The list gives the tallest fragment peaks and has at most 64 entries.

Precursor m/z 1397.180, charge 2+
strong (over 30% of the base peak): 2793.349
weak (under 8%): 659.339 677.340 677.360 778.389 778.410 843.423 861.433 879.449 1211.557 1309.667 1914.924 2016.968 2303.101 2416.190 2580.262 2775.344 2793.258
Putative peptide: VDYLSVTTPYGISVSDW[+31.9898]IEQTYPK
Estimated confidence: unlikely, 35%
Alternatives: none close
Peaks accounted for: 1211.557 [y9] | 1914.924 [y16] | 2303.101 [y20] | 2416.190 [y21] | 677.360 [b6] | 778.389 [b7] | 879.449 [b8] | 1309.667 [b12] | 659.339 [b6-H2O] | 861.433 [b8-H2O] | 2793.349 [prec]

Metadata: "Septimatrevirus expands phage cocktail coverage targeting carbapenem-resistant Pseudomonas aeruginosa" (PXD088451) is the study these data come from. The digesting enzyme was trypsin. Acquisition was done on timsTOF HT.